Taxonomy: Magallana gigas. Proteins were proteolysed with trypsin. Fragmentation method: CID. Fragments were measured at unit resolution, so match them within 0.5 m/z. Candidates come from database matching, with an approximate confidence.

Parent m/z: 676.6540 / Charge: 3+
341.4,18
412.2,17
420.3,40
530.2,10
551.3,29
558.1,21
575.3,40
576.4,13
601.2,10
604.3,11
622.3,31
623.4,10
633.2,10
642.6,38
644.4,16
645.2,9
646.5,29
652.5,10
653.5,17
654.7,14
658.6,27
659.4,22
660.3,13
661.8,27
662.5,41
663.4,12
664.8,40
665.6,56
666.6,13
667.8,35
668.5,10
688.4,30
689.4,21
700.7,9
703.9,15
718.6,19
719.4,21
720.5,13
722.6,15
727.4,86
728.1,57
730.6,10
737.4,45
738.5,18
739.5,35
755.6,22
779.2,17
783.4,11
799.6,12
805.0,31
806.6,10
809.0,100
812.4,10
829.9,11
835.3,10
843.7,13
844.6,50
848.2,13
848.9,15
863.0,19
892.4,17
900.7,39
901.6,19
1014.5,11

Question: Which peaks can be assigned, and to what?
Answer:
y4: 420.3
y5 +M: 551.3
y6 +A: 622.3
y7 +D: 737.4
y12++: 642.6
y14++ +IG: 727.4
y15++ +Y: 809.0
y16++ +A: 844.6
b3 +NLL: 341.4
b4 +A: 412.2
b5 +Y: 575.3
b6 +I: 688.4
b12++: 646.5
b13++ +D: 703.9
b14++ +A: 739.5
b15++ +M: 805.0
y17++ or y8: 900.7
y9 or b10: 1014.5
b5 isotope: 576.4
y6 isotope: 623.4
y7 isotope: 738.5

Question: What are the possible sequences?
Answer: {"NLLAYIGPGDNYDAMSSAR": "99%"}

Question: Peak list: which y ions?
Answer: y4, y5, y6, y7, y12, y14, y15 and y16.

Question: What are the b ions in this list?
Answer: b3, b4, b5, b6, b12, b13, b14 and b15.

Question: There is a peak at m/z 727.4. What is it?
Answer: That's y14++ at m/z 727.4, in other words the last 14 residues (IGPGDNYDAMSSAR), charge 2+.